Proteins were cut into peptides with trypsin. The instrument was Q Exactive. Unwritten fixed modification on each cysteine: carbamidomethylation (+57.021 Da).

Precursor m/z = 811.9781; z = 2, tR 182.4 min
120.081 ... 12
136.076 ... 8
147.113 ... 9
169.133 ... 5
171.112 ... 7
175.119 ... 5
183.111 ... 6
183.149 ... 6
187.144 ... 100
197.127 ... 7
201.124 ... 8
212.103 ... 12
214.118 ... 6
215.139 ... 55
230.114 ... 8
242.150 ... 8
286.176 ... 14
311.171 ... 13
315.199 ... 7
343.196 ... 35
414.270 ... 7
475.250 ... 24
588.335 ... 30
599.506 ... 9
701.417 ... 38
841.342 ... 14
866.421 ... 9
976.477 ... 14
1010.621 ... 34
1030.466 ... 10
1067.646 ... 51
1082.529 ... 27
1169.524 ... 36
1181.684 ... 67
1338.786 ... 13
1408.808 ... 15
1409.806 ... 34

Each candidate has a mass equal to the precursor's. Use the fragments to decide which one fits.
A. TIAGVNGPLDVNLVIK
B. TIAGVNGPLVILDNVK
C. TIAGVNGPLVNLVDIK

B, namely TIAGVNGPLVILDNVK. b and y ions that find a matching peak: 8 for A, 11 for B and 9 for C.

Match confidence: high, 99%
Peak labels: 147.113 y1; 475.250 y4; 588.335 y5; 701.417 y6; 1010.621 y9; 1067.646 y10; 1181.684 y11; 1408.808 y14; 215.139 b2; 286.176 b3; 343.196 b4; 197.127 b2-H2O; 187.144 a2; 315.199 a4; 214.118 int. VN; 242.150 int. IAG